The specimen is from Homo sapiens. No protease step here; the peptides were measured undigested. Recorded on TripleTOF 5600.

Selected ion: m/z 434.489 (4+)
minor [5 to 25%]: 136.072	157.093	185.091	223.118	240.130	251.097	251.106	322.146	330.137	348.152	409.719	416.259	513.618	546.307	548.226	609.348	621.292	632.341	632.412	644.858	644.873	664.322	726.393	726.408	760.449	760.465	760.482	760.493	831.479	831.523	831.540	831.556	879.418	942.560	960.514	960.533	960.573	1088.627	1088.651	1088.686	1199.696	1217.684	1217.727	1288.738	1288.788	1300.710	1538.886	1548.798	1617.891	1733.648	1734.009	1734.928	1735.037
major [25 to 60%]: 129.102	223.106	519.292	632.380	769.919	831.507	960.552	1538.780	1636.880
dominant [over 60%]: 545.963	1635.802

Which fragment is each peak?
519.292 y5, 632.380 y6, 760.465 y7, 831.507 y8, 416.259 y8 2+, 960.552 y9, 1088.651 y10, 1217.684 y11, 609.348 y11 2+, 1288.738 y12, 644.858 y12 2+, 726.393 y13 2+, 1538.780 y14, 769.919 y14 2+, 513.618 y14 3+, 545.963 y15 3+, 409.719 y15 4+, 942.560 y9-H2O, 1199.696 y11-H2O, 1617.891 y15-H2O, 1734.928 precursor, 185.091 internal PS, 223.106 internal SY-CO, 251.106 internal SY, 322.146 internal SYA, 348.152 internal PSY, 546.307 y15 3+ M+1

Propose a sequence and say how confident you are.
1) VPSYAEKEAKISRSLG, 0.90